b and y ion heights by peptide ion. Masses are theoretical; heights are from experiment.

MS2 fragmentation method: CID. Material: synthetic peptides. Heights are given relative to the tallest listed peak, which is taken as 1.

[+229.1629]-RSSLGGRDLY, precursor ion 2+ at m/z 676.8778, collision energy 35
(386.271 : 0.10) b1
(394.235 : 0.02) b6^2
(472.285 : 0.32) b7^2
(473.303 : 0.15) b2
(529.799 : 1.00) b8^2
(560.335 : 0.02) b3
(566.293 : 0.01) y4
(586.341 : 0.22) b9^2
(623.315 : 0.04) y5
(680.336 : 0.01) y6
(730.441 : 0.02) b5
(787.462 : 0.04) b6
(793.420 : 0.03) y7
(880.452 : 0.06) y8
(967.484 : 0.23) y9

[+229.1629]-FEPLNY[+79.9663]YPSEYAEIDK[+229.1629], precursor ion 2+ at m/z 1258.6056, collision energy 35
(376.276 : 0.34) y1
(377.239 : 0.13) b1
(491.303 : 0.16) y2
(506.281 : 0.89) b2
(603.334 : 0.08) b3
(604.387 : 0.22) y3
(640.832 : 0.08) y9^2
(716.418 : 0.23) b4
(722.364 : 0.02) y10^2
(733.429 : 0.15) y4
(804.466 : 0.22) y5
(830.461 : 0.25) b5
(843.879 : 0.03) y11^2
(900.900 : 0.28) y12^2
(957.442 : 0.28) y13^2
(967.530 : 0.49) y6
(1005.969 : 0.10) y14^2
(1073.491 : 0.39) b6
(1096.572 : 0.18) y7
(1183.604 : 0.31) y8
(1236.554 : 0.63) b7
(1280.657 : 1.00) y9
(1333.607 : 0.06) b8
(1420.639 : 0.03) b9
(1443.720 : 0.42) y10
(1549.681 : 0.16) b10
(1686.750 : 0.19) y11
(1712.745 : 0.10) b11
(1783.782 : 0.15) b12
(1800.793 : 0.19) y12
(1912.824 : 0.32) b13
(1913.877 : 0.26) y13

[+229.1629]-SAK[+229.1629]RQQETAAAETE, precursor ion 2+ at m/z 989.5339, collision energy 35
(643.883 : 0.21) b7^2
(694.407 : 0.08) b8^2
(729.925 : 0.38) b9^2
(745.497 : 0.06) b3
(765.444 : 0.43) b10^2
(795.918 : 0.02) y12^2
(800.962 : 0.43) b11^2
(821.352 : 0.02) y8
(831.436 : 0.02) y13^2
(865.484 : 1.00) b12^2
(901.598 : 0.15) b4
(916.007 : 0.26) b13^2
(949.411 : 0.03) y9
(1029.657 : 0.04) b5
(1157.715 : 0.04) b6
(1233.571 : 0.05) y11
(1286.758 : 0.05) b7
(1387.806 : 0.02) b8
(1458.843 : 0.03) b9
(1529.880 : 0.02) b10
(1600.917 : 0.04) b11

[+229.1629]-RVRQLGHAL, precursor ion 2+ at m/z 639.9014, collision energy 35
(340.198 : 0.04) y3
(385.253 : 0.04) b4^2
(386.271 : 0.07) b1
(397.219 : 0.03) y4
(441.795 : 0.06) b5^2
(470.306 : 0.09) b6^2
(485.340 : 0.05) b2
(510.303 : 0.08) y5
(538.836 : 0.56) b7^2
(574.354 : 1.00) b8^2
(769.499 : 0.03) b4
(794.463 : 0.05) y7
(882.583 : 0.03) b5
(893.532 : 0.22) y8
(939.605 : 0.04) b6

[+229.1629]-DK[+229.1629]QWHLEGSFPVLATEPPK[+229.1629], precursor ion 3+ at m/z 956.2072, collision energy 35
(345.197 : 0.27) b1
(376.276 : 0.47) y1
(473.328 : 0.20) y2
(570.381 : 0.87) y3
(577.330 : 0.13) b5^2
(633.872 : 0.13) b6^2
(698.393 : 0.27) b7^2
(699.424 : 0.13) y4
(726.904 : 0.13) b8^2
(770.420 : 0.20) b9^2
(800.472 : 0.27) y5
(830.514 : 0.13) b3
(843.954 : 0.80) b10^2
(857.485 : 0.13) y14^2
(871.509 : 0.27) y6
(892.480 : 0.67) b11^2
(926.014 : 0.27) y15^2
(942.014 : 0.13) b12^2
(984.593 : 0.20) y7
(998.556 : 0.40) b13^2
(1016.593 : 0.07) b4
(1034.075 : 0.33) b14^2
(1084.599 : 0.20) b15^2
(1149.120 : 1.00) b16^2
(1180.714 : 0.40) y9
(1197.646 : 0.13) b17^2
(1261.712 : 0.13) y18^2
(1471.836 : 0.07) y12

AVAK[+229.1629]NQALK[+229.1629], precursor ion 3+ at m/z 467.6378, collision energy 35
(171.113 : 0.05) b2
(242.150 : 0.04) b3
(280.702 : 0.01) y3^2
(300.208 : 0.06) b4^2
(344.731 : 0.08) y4^2
(357.229 : 0.13) b5^2
(376.276 : 0.68) y1
(401.753 : 0.15) y5^2
(421.258 : 0.78) b6^2
(456.777 : 0.94) b7^2
(489.360 : 1.00) y2
(513.319 : 0.32) b8^2
(560.397 : 0.83) y3
(580.382 : 0.22) y6^2
(599.408 : 0.15) b4
(615.900 : 0.17) y7^2
(688.456 : 0.06) y4
(713.451 : 0.05) b5
(802.498 : 0.04) y5